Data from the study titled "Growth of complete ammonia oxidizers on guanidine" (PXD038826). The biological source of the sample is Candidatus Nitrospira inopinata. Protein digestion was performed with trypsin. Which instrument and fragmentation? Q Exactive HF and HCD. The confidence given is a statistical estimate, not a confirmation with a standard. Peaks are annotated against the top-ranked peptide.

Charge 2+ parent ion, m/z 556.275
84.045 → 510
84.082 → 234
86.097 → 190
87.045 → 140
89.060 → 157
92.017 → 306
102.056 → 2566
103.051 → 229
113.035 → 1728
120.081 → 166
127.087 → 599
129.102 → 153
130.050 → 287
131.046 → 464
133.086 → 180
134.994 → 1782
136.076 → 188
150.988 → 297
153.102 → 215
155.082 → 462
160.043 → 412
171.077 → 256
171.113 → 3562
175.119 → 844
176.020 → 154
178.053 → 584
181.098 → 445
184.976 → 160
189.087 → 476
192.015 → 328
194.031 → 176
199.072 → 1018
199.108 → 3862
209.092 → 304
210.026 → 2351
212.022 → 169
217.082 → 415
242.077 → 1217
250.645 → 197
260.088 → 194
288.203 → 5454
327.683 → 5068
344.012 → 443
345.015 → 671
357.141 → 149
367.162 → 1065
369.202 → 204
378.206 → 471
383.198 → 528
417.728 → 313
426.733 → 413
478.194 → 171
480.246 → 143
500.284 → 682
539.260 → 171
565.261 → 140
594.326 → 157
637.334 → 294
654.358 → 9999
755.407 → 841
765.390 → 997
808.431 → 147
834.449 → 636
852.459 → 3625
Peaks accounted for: 175.119 -> y1, 288.203 -> y2, 500.284 -> y4, 654.358 -> y6, 327.683 -> y6^2+, 755.407 -> y7, 378.206 -> y7^2+, 852.459 -> y8, 426.733 -> y8^2+, 131.046 -> b1, 260.088 -> b2, 357.141 -> b3, 637.334 -> y6-17, 369.202 -> y7-18^2+, 834.449 -> y8-18, 417.728 -> y8-18^2+, 242.077 -> b2-18, 103.051 -> a1, 127.087 -> int. PG-28, 155.082 -> int. PG, 171.113 -> int. PT-28, 181.098 -> int. PT-18, 199.108 -> int. PT, 367.162 -> int. PGPD, 480.246 -> int. PGPDI, 565.261 -> int. PTPGPD, 84.045 -> imm. E-18, 86.097 -> imm. L/I, 102.056 -> imm. E
Peptide call: (carb)-SEPTPGPDIR (confidence 90%)
Theoretical neutral mass: 1110.5306 Da; Explained intensity: 73%; Cleavages seen: 7 of 9; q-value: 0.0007